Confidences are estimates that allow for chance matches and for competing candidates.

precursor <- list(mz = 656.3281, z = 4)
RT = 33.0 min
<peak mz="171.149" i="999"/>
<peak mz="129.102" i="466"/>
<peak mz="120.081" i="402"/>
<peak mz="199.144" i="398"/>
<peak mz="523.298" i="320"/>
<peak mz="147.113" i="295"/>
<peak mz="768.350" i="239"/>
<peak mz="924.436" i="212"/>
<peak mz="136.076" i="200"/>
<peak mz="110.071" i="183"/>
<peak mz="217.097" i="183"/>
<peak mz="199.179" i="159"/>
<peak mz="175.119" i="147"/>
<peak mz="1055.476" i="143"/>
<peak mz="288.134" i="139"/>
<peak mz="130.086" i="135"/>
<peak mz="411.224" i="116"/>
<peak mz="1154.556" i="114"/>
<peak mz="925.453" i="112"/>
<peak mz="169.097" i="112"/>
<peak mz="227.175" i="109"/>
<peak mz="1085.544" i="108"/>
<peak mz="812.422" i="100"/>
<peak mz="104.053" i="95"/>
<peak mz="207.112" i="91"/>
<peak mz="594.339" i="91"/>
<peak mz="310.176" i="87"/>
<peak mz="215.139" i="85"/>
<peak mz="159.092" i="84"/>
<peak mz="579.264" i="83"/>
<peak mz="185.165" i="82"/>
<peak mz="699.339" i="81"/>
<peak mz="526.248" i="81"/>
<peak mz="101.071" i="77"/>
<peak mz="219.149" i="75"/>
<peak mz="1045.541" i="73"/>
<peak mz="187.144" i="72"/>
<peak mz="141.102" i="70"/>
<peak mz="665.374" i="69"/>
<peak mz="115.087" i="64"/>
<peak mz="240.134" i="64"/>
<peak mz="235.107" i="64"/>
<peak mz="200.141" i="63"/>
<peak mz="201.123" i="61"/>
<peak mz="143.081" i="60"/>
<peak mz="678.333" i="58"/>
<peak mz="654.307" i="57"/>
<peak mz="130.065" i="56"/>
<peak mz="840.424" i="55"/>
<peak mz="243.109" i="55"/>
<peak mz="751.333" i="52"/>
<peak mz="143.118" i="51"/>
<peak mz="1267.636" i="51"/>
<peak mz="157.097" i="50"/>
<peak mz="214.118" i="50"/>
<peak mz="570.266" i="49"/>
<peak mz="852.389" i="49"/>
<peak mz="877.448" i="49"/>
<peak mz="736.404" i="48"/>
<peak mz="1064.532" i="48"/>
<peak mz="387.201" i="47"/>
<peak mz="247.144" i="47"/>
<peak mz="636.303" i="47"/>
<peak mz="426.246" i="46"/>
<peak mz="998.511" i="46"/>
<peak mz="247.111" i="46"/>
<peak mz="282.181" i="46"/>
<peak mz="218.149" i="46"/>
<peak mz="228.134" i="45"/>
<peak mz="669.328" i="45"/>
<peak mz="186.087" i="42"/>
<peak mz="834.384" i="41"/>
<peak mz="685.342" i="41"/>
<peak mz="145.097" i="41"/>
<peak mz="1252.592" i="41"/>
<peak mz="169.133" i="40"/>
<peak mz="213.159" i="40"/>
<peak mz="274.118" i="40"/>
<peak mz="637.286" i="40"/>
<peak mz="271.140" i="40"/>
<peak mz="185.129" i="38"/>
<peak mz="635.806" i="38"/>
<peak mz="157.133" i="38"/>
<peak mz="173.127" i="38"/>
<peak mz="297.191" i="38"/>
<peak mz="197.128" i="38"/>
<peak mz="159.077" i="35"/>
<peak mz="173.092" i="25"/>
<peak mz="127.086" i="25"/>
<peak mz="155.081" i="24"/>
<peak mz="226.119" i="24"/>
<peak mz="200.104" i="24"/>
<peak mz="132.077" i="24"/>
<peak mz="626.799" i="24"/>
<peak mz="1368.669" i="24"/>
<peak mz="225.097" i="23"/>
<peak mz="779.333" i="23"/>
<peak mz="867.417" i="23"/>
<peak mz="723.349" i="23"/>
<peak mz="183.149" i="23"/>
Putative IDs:
- VVFSAPAKDDSHTIVMGVNQDTYK | very strong, 99%
Mods: none
Error: +1.4 ppm
Share of listed intensity explained: 65%
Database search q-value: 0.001
Observed mass: 2621.283 Da
Labelled peaks: 171.149 (a2), 129.102 (y1-18), 120.081 (Imm-F), 199.144 (b2), 147.113 (y1), 768.350 (y6), 924.436 (y8), 136.076 (Imm-Y), 110.071 (Imm-H), 217.097 (int. FS-18), 1055.476 (y9), 130.086 (y1-17), 411.224 (y3), 1154.556 (y10), 169.097 (int. AP), 104.053 (Imm-M), 207.112 (int. FS-28), 310.176 (y2), 215.139 (int. TI), 185.165 (int. IV-28), 526.248 (y4), 101.071 (Imm-Q), 219.149 (int. VF-28), 187.144 (int. TI-28), 141.102 (int. AP-28), 240.134 (int. APA), 235.107 (int. FS), 200.141 (int. AK), 678.333 (b13(2+)), 654.307 (y5), 243.109 (int. NQ), 751.333 (y6-17), 1267.636 (y11), 157.097 (int. GV), 214.118 (int. VN), 247.144 (int. VF), 636.303 (y5-18), 669.328 (b13-18(2+)), 213.159 (int. IV), 637.286 (y5-17), 271.140 (int. GVN), 297.191 (int. PAK), 197.128 (int. TI-18), 159.077 (int. SA), 1368.669 (y12), 225.097 (int. SH), 867.417 (y7)

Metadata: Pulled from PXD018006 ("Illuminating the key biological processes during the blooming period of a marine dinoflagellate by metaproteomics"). Organism: Prorocentrum donghaiense. Recorded for this sample: material: cells (field phytoplankton); setting: coastal sea, dinoflagellate bloom area; extract: tryptic peptides, high-pH reversed-phase fraction. Enzymatic digestion was performed using trypsin. The spectra come from Q Exactive HF, and fragmentation was by HCD.